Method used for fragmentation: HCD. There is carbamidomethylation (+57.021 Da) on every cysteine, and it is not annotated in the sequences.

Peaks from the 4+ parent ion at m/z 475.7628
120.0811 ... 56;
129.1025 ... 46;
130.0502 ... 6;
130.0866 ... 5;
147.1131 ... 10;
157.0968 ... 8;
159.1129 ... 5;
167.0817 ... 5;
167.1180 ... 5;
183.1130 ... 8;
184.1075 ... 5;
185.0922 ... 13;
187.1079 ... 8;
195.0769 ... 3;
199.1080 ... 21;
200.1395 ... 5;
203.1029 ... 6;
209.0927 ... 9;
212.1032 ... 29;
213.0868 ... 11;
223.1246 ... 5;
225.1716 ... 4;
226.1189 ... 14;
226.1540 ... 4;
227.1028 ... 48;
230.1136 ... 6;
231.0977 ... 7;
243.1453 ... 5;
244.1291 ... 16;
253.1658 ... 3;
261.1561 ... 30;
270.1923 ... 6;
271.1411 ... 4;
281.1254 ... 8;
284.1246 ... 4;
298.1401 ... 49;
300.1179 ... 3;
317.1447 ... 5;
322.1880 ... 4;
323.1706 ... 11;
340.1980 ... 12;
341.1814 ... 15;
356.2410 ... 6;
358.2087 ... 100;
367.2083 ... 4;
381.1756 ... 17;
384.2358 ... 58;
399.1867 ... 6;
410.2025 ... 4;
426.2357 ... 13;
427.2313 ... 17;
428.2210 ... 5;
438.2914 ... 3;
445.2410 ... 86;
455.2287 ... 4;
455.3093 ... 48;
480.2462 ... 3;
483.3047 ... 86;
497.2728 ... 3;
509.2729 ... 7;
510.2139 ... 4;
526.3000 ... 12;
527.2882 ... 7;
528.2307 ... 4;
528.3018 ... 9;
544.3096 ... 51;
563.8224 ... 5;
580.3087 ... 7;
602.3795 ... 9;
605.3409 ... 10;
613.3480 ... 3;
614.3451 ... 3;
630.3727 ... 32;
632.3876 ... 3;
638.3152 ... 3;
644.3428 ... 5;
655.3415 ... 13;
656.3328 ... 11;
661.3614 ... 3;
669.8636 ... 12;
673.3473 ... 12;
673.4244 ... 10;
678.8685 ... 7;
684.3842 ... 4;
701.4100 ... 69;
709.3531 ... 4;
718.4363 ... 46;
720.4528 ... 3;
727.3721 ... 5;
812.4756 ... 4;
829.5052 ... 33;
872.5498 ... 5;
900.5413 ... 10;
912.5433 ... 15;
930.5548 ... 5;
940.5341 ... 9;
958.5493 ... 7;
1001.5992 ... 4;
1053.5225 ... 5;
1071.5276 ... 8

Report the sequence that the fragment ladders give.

The precursor appears at m/z 475.7628 with charge 4+; its neutral mass is 1899.022 Da.

y ladder as read from the C-terminus, with water plus a proton (19.018) as the base:
y1 147.1131: +128.0953 = K
y2 261.1561: +114.0430 = N
y3 358.2087: +97.0526 = P
y4 445.2410: +87.0323 = S
y5 544.3096: +99.0686 = V
y6 673.3473: +129.0377 = E
y 1071.5276: +398.1803 = an unresolved gap
MH+ exceeds the last y ion by 828.50, corresponding to an unresolved gap

Starting from a proton (1.007), the b series reads from the N-terminus:
b2 270.1923: +269.1850 = perhaps L/I + R (order unknown)
b3 384.2358: +114.0435 = N
b4 483.3047: +99.0689 = V
b5 630.3727: +147.0680 = F
b6 701.4100: +71.0373 = A
b7 829.5052: +128.0952 = K

Result: [gap 269.1850]NVFAK[gap 398.1803]EVSPNK, incomplete where a mass is shown.

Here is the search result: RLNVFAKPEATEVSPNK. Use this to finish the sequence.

Gap 269.1850 -> RL (269.185)
Gap 398.1803 -> PEAT (398.180)
Whole peptide: calculated 1899.021 Da, measured 1899.022.

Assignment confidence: high, 99%
Identified fragments: 120.0811 (immonium F), 129.1025 (y1-H2O), 130.0866 (y1-NH3), 147.1131 (y1), 157.0968 (internal SP-CO), 159.1129 (internal VS-CO), 167.0817 (internal SP-H2O), 184.1075 (b3-NH3^2), 185.0922 (internal SP), 187.1079 (internal VS), 199.1080 (internal PE-CO), 200.1395 (internal AK), 203.1029 (internal TE-CO), 209.0927 (internal PE-H2O), 212.1032 (internal PN), 213.0868 (internal TE-H2O), 223.1246 (y4^2), 226.1540 (internal KP), 227.1028 (internal PE), 231.0977 (internal TE), 243.1453 (y2-H2O), 244.1291 (y2-NH3), 253.1658 (b2-NH3), 261.1561 (y2), 270.1923 (b2), 298.1401 (internal PEA), 340.1980 (y3-H2O), 341.1814 (y3-NH3), 356.2410 (a3), 358.2087 (y3), 367.2083 (b3-NH3), 384.2358 (b3), 399.1867 (internal PEAT), 426.2357 (internal AKPE), 427.2313 (y4-H2O), 445.2410 (y4), 455.3093 (a4), 483.3047 (b4), 526.3000 (y5-H2O), 527.2882 (y5-NH3), 528.2307 (internal PEATE), 528.3018 (b9^2), 544.3096 (y5), 563.8224 (b10^2), 602.3795 (a5), 605.3409 (b11-H2O^2), 613.3480 (b5-NH3), 614.3451 (b11^2), 630.3727 (b5), 655.3415 (y6-H2O), 669.8636 (b12-H2O^2), 673.3473 (y6), 678.8685 (b12^2), 684.3842 (b6-NH3), 701.4100 (b6), 812.4756 (b7-NH3), 829.5052 (b7), 1053.5225 (y10-H2O), 1071.5276 (y10)